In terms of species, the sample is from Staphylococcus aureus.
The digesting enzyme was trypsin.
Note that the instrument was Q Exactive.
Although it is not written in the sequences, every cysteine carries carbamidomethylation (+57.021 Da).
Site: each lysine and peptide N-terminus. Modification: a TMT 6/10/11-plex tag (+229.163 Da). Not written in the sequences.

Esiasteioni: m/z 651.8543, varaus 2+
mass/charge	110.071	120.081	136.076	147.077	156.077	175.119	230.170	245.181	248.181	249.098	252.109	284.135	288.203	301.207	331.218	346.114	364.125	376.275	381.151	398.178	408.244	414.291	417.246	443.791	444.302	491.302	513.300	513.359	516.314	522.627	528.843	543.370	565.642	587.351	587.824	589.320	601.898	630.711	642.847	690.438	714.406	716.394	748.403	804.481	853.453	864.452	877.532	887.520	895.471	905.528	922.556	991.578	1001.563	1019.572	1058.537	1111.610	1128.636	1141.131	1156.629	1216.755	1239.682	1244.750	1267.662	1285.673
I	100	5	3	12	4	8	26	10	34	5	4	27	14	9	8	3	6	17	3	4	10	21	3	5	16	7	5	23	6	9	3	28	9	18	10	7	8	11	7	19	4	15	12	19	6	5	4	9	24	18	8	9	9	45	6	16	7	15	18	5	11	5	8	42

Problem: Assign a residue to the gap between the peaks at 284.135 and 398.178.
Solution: Gap of 114.043 observed, consistent with residue mass 114.043 for asparagine (N).

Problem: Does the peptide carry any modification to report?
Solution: Nope.

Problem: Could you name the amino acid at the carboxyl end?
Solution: Glutamine, i.e. Q.

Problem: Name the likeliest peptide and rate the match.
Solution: TIVFNTNHQ
Est. probability: 99%

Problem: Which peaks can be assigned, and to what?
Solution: {"immonium H": 110.071, "immonium F": 120.081, "y(1)": 147.077, "tag ion": 230.170, "int. NH": 252.109, "y(2)": 284.135, "b(1)": 331.218, "y(3)-NH3": 381.151, "y(3)": 398.178, "b(2)": 444.302, "b(3)": 543.370, "precursor-H2O²⁺": 642.847, "b(4)": 690.438, "b(5)": 804.481, "a(6)": 877.532, "b(6)-H2O": 887.520, "b(6)": 905.528, "a(7)": 991.578, "b(7)-H2O": 1001.563, "b(7)": 1019.572, "a(8)": 1128.636, "b(8)": 1156.629}